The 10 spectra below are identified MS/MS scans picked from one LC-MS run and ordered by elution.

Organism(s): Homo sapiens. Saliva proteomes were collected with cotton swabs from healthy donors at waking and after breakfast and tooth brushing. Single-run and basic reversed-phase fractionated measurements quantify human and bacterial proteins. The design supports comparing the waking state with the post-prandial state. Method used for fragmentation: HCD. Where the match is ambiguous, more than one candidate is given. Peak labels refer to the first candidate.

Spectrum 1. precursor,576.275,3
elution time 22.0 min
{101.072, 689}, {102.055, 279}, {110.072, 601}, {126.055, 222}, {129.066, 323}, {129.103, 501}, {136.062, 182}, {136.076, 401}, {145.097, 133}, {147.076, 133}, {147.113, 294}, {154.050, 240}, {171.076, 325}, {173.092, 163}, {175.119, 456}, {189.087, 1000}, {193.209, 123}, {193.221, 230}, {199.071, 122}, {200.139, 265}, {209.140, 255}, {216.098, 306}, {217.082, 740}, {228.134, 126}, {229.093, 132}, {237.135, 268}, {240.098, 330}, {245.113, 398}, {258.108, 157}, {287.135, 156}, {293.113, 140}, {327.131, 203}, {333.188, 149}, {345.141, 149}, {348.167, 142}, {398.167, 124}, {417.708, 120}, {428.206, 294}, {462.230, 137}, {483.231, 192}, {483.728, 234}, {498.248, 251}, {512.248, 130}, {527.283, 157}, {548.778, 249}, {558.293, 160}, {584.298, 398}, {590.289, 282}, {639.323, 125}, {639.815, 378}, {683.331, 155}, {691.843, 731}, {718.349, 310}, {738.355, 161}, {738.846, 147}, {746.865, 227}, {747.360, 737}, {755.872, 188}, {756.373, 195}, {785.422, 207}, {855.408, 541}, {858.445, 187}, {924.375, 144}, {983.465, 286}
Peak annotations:
- y1, 175.119
- y3, 333.188
- y4, 462.230
- y5, 590.289
- y6, 718.349
- y7, 855.408
- y7++, 428.206
- y8, 983.465
- y9++, 548.778
- y10++, 584.298
- y12++, 691.843
- y13++, 755.872
- b2, 217.082
- b3, 345.141
- y5-NH3++, 287.135
- y8-H2O++, 483.231
- y8-NH3++, 483.728
- y11-H2O++, 639.323
- y11-NH3++, 639.815
- y12-NH3++, 683.331
- y13-H2O++, 746.865
- y13-NH3++, 747.360
- b2-H2O, 199.071
- b3-H2O, 327.131
- a2, 189.087
- int(QS), 216.098
- int(EQ-H2O), 240.098
- int(EQ), 258.108
- immonium Q, 101.072
- immonium E, 102.055
- immonium H, 110.072
- y13++ iso1, 756.373
Leading candidate: SEQSQALQHQQETGR, probability 99%

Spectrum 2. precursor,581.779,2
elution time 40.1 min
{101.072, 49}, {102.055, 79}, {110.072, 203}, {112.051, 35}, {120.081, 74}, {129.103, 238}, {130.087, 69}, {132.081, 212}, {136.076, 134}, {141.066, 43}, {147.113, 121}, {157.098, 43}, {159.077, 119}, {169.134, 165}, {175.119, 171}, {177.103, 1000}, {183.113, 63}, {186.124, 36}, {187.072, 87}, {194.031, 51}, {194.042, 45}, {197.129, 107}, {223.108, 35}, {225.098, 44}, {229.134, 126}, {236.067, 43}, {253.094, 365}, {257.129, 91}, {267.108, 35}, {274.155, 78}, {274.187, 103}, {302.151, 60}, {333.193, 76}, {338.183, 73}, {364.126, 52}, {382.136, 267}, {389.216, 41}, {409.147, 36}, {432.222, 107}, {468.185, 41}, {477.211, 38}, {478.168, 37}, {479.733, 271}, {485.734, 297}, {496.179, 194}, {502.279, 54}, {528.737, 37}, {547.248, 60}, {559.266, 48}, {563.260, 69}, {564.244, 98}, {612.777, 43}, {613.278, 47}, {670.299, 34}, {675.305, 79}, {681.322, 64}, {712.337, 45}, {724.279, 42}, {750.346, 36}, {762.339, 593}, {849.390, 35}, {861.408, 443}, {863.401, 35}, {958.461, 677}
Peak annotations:
- y1, 175.119
- y3, 432.222
- y4, 547.248
- y5, 675.305
- y6, 762.339
- y7, 861.408
- y8, 958.461
- y8++, 479.733
- b3, 302.151
- a2, 177.103
- a3, 274.155
- int(PV-CO), 169.134
- int(PV), 197.129
- immonium Q, 101.072
- immonium E, 102.055
- immonium F, 120.081
Leading candidate: GFPVSQDQER, probability 99%

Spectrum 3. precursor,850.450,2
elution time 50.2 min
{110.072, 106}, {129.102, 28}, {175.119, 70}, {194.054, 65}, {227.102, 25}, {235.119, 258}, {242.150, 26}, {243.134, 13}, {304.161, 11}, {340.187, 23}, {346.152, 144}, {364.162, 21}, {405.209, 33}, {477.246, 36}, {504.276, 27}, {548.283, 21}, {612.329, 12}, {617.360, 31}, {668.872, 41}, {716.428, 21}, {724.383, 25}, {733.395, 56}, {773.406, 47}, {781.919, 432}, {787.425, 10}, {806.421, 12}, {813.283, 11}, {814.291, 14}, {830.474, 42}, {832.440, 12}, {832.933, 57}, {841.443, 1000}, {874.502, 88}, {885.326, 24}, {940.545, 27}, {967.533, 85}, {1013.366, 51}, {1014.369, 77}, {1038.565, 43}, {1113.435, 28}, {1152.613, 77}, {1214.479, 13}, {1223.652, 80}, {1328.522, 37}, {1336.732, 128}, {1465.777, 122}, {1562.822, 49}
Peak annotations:
- y1, 175.119
- y2, 304.161
- y3, 405.209
- y4, 504.276
- y5, 617.360
- y6, 716.428
- y7, 830.474
- y8, 967.533
- y9, 1038.565
- y10, 1152.613
- y11, 1223.652
- y11++, 612.329
- y12, 1336.732
- y12++, 668.872
- y13, 1465.777
- y13++, 733.395
- y14, 1562.822
- y14++, 781.919
- b2, 235.119
- b3, 364.162
- b4, 477.246
- b5, 548.283
- y13-H2O++, 724.383
- y14-NH3++, 773.406
- b3-H2O, 346.152
- prec-H2O++, 841.443
- int(PE), 227.102
- int(EL), 243.134
- int(PEL), 340.187
- immonium H, 110.072
Leading candidate: HPELANAHNVIVTER, probability 99%

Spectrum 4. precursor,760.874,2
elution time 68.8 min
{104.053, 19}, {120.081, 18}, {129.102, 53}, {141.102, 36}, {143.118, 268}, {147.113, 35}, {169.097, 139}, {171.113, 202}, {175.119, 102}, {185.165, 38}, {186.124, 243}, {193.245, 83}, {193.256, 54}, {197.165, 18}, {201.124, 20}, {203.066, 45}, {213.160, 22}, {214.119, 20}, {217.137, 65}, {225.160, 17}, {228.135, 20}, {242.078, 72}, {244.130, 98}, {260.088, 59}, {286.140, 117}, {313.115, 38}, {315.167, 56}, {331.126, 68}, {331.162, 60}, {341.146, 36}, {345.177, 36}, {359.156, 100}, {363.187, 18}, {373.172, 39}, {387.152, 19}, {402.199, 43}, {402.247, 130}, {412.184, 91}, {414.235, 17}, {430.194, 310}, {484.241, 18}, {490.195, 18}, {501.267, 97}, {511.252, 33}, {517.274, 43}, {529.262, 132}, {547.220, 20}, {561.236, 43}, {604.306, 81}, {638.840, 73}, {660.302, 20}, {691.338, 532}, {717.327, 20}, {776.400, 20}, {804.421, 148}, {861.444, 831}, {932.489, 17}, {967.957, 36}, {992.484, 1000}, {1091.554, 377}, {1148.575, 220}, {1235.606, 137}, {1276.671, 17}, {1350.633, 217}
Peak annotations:
- y1, 175.119
- y3, 402.247
- y4, 517.274
- y5, 604.306
- y6, 691.338
- y7, 804.421
- y8, 861.444
- y9, 992.484
- y10, 1091.554
- y11, 1148.575
- y12, 1235.606
- y13, 1350.633
- b2, 171.113
- b3, 286.140
- b4, 373.172
- b5, 430.194
- b6, 529.262
- b7, 660.302
- b8, 717.327
- b5-H2O, 412.184
- b6-H2O, 511.252
- a2, 143.118
- a4, 345.177
- a5, 402.199
- a6, 501.267
- int(IS), 201.124
- int(DS), 203.066
- int(QV), 228.135
- int(DSG-H2O), 242.078
- int(SGV), 244.130
- int(DSG), 260.088
- int(SDQ-H2O), 313.115
- int(SDQ), 331.126
- int(VDSG), 359.156
- immonium M, 104.053
Leading candidate: AVDSGVMGISSDQVR, probability 99%

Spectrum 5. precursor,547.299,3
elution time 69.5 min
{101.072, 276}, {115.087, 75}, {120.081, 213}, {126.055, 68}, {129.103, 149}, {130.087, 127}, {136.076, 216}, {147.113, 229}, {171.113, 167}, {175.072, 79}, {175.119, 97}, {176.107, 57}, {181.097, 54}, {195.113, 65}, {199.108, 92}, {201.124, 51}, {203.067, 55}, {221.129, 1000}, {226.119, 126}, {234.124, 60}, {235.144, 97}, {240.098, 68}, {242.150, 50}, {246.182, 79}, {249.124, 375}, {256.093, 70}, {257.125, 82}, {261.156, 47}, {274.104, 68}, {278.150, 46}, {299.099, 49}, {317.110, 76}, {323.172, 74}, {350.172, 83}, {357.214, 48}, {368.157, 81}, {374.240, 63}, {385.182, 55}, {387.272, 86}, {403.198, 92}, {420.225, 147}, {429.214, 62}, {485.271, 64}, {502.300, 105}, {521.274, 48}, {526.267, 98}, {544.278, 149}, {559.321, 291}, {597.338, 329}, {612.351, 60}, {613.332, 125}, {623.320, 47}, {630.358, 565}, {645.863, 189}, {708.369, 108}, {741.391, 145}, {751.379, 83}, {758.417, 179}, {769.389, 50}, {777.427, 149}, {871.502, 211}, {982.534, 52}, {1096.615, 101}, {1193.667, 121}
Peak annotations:
- y1, 147.113
- y2, 246.182
- y3, 374.240
- y4, 502.300
- y5, 630.358
- y6, 758.417
- y7, 871.502
- y9, 1096.615
- y10, 1193.667
- y10++, 597.338
- y11++, 645.863
- b2, 249.124
- b3, 350.172
- b5, 544.278
- b7, 769.389
- y1-H2O, 129.103
- y1-NH3, 130.087
- y3-NH3, 357.214
- y4-NH3, 485.271
- y5-NH3, 613.332
- y6-NH3, 741.391
- y8-NH3, 982.534
- b4-H2O, 429.214
- b5-H2O, 526.267
- b6-H2O, 623.320
- b7-H2O, 751.379
- a2, 221.129
- int(TP-CO), 171.113
- int(TP-H2O), 181.097
- int(PP), 195.113
- int(TP), 199.108
- int(PQ), 226.119
- int(QL), 242.150
- int(QQ), 257.125
- int(PPQ), 323.172
- int(QQQ), 385.182
- int(PPPQ), 420.225
- immonium Q, 101.072
- immonium F, 120.081
Leading candidate: TFTPPPQLQQQQVK, probability 99%

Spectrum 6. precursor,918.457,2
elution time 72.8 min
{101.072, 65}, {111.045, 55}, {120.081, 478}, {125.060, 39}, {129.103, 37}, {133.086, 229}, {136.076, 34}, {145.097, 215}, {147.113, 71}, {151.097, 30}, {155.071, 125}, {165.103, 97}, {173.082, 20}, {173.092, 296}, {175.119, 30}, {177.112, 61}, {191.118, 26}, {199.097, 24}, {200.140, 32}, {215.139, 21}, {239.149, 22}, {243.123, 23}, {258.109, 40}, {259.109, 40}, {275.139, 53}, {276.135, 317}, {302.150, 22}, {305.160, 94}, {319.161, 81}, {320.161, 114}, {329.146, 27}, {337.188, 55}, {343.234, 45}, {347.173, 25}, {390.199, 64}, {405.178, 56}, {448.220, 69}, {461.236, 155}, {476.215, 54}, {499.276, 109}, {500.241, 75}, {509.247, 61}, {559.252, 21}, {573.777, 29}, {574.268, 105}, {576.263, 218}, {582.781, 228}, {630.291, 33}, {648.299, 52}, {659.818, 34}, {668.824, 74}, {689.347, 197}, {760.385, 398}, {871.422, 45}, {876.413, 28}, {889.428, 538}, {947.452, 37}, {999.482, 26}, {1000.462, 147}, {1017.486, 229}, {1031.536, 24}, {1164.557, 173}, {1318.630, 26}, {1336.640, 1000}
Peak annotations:
- y1, 147.113
- y3, 319.161
- y4, 390.199
- y5, 461.236
- y6, 576.263
- y7, 689.347
- y8, 760.385
- y9, 889.428
- y10, 1017.486
- y10++, 509.247
- y11, 1164.557
- y11++, 582.781
- y13, 1336.640
- y13++, 668.824
- y1-H2O, 129.103
- y9-H2O, 871.422
- y10-H2O, 999.482
- y10-NH3, 1000.462
- y10-H2O++, 500.241
- y11-H2O++, 573.777
- y11-NH3++, 574.268
- y13-H2O, 1318.630
- y13-H2O++, 659.818
- int(TA-CO), 145.097
- int(TA), 173.092
- int(QE), 258.109
- int(FQ), 276.135
- int(TAF-H2O), 302.150
- int(TAF), 320.161
- int(QEA), 329.146
- int(AFQ), 347.173
- int(FQE), 405.178
- int(TAFQ), 448.220
- int(AFQE), 476.215
- immonium Q, 101.072
- immonium F, 120.081
Leading candidate: [Acetyl]-IESKTAFQEALDAAGDK, probability 90%; else IESK[Acetyl]TAFQEALDAAGDK, probability 10%
The site of the modification is ambiguous.

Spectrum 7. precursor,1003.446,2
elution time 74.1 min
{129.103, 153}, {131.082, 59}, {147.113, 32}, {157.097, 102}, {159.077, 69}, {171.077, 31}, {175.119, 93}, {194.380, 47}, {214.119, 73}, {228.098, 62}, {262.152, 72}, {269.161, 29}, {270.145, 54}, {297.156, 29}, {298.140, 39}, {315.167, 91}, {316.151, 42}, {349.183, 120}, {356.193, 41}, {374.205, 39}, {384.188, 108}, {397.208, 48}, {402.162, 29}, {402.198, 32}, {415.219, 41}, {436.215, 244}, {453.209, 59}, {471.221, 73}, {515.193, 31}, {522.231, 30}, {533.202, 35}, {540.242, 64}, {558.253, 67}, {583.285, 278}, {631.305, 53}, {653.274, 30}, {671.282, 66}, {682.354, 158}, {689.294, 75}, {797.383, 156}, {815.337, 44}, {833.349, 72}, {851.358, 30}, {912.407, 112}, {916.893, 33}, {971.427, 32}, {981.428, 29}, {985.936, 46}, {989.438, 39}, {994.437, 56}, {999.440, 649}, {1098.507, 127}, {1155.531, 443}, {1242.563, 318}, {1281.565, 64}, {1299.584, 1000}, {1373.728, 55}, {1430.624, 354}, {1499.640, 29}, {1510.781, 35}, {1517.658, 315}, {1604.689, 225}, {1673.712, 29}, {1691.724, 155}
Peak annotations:
- y1, 175.119
- y2, 262.152
- y3, 349.183
- y4, 436.215
- y5, 583.285
- y6, 682.354
- y7, 797.383
- y8, 912.407
- y9, 999.440
- y10, 1098.507
- y11, 1155.531
- y12, 1242.563
- y13, 1299.584
- y14, 1430.624
- y15, 1517.658
- y16, 1604.689
- y17, 1691.724
- b2, 157.097
- b3, 214.119
- b4, 315.167
- b5, 402.198
- b10, 851.358
- y9-H2O, 981.428
- y13-H2O, 1281.565
- y15-H2O, 1499.640
- y17-H2O, 1673.712
- y19-NH3++, 916.893
- b4-H2O, 297.156
- b5-H2O, 384.188
- b6-H2O, 471.221
- b7-H2O, 558.253
- b8-H2O, 689.294
- b10-H2O, 833.349
- b12-H2O, 989.438
- a2, 129.103
- a5, 374.205
- prec-H2O++, 994.437
- int(GT-CO), 131.082
- int(GT), 159.077
Leading candidate: GVGTSSSMGSGVSDDVFSSSR, probability 99%

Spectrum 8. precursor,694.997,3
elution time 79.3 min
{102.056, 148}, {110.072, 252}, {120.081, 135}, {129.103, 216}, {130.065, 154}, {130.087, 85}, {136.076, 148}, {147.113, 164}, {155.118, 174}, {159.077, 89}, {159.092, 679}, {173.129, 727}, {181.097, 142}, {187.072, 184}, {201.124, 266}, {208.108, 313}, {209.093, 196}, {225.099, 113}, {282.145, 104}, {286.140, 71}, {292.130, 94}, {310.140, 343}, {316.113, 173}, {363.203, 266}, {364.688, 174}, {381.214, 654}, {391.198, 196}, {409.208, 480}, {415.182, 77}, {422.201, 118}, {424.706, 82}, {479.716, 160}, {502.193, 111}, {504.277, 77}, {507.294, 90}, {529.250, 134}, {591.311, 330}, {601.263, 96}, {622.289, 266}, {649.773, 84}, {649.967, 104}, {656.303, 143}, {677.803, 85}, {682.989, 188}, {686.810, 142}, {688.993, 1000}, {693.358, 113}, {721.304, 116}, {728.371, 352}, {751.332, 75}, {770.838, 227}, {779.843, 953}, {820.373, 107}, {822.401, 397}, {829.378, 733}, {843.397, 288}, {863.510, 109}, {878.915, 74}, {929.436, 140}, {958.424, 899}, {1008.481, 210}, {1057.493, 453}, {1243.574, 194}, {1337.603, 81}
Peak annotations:
- y4, 504.277
- y5, 591.311
- y6, 728.371
- y6++, 364.688
- y7, 843.397
- y7++, 422.201
- y8, 958.424
- y8++, 479.716
- y9, 1057.493
- y9++, 529.250
- y10, 1243.574
- y10++, 622.289
- y11++, 686.810
- y12++, 751.332
- y13++, 779.843
- y14++, 829.378
- y15++, 878.915
- y16++, 929.436
- y2-H2O, 201.124
- y11-H2O++, 677.803
- y13-H2O++, 770.838
- y14-H2O++, 820.373
- b2-H2O, 208.108
- b2-NH3, 209.093
- b3-NH3, 310.140
- b4-NH3, 409.208
- b5-H2O, 507.294
- b7-H2O, 693.358
- b8-H2O, 822.401
- b9-H2O, 1008.481
- b12-H2O, 1337.603
- prec-H2O+++, 688.993
- int(GE-CO), 159.077
- int(GE), 187.072
- int(HS), 225.099
- int(VGE), 286.140
- int(GEE), 316.113
- int(VGEE), 415.182
- int(GEEW), 502.193
- immonium E, 102.056
- immonium H, 110.072
- immonium W, 159.092
Leading candidate: QPTVVGEEWVDDHSRETV, probability 99%

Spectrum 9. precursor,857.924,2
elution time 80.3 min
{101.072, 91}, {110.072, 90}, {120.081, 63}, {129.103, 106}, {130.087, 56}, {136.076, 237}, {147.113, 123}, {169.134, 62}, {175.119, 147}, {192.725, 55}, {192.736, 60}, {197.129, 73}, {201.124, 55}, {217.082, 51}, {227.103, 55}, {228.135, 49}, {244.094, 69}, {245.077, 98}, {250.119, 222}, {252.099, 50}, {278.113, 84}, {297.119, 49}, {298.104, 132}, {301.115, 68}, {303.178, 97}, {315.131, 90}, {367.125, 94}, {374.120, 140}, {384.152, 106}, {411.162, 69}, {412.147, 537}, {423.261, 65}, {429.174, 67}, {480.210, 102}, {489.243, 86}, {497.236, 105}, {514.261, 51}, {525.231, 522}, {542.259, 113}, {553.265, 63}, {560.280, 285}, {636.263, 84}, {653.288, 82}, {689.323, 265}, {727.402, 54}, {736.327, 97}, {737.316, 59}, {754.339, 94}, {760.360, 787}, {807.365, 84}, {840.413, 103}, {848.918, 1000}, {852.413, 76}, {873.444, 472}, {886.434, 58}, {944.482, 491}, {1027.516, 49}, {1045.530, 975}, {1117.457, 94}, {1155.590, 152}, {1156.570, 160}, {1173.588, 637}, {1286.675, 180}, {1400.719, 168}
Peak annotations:
- y4, 489.243
- y5, 560.280
- y6, 689.323
- y7, 760.360
- y8, 873.444
- y9, 944.482
- y10, 1045.530
- y11, 1173.588
- y12, 1286.675
- y13, 1400.719
- b2, 244.094
- b3, 315.131
- b4, 429.174
- b5, 542.259
- y10-H2O, 1027.516
- y10-H2O++, 514.261
- y11-NH3, 1156.570
- b3-H2O, 297.119
- b3-NH3, 298.104
- b4-H2O, 411.162
- b4-NH3, 412.147
- b5-NH3, 525.231
- b6-NH3, 653.288
- b7-NH3, 754.339
- a1, 101.072
- prec-H2O++, 848.918
- int(NL), 228.135
- int(N[Deamidated]AN), 301.115
Leading candidate: QN[Deamidated]ANLQTAIAEAEQRG, probability 85%; else Q[Deamidated]NANLQTAIAEAEQRG, probability 15%
The site of the modification is ambiguous.

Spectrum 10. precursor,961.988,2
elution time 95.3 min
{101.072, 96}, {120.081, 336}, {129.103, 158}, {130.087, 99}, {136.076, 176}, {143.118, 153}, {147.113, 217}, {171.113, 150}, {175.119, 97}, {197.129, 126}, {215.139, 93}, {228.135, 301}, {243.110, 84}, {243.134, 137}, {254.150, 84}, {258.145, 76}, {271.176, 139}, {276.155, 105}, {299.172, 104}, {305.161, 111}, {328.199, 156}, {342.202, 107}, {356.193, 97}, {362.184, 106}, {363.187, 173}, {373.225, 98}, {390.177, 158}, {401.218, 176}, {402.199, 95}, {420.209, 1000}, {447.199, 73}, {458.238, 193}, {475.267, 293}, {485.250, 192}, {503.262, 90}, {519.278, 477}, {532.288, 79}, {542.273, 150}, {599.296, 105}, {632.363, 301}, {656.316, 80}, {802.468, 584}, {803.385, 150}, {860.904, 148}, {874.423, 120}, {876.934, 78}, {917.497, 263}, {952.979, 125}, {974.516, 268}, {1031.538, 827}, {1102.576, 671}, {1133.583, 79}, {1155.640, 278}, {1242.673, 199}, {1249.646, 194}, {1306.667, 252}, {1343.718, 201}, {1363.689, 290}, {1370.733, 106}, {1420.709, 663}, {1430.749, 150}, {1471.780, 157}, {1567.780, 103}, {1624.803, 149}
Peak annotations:
- y1, 147.113
- y2, 276.155
- y3, 363.187
- y4, 420.209
- y5, 519.278
- y6, 632.363
- y8, 802.468
- y9, 917.497
- y10, 974.516
- y11, 1031.538
- y12, 1102.576
- y13, 1249.646
- y14, 1306.667
- y15, 1363.689
- y16, 1420.709
- y17, 1567.780
- y18, 1624.803
- y20++, 876.934
- b2, 171.113
- b3, 228.135
- b4, 299.172
- b5, 356.193
- b6, 503.262
- y1-H2O, 129.103
- y1-NH3, 130.087
- y2-H2O, 258.145
- y4-H2O, 402.199
- b6-H2O, 485.250
- b7-H2O, 542.273
- b8-H2O, 599.296
- b9-H2O, 656.316
- b10-H2O, 803.385
- b11-H2O, 874.423
- a2, 143.118
- a4, 271.176
- a5, 328.199
- a6, 475.267
- prec-H2O++, 952.979
- immonium F, 120.081
Leading candidate: GLGAGFGGGFAGGDGLLVGSEK, probability 99%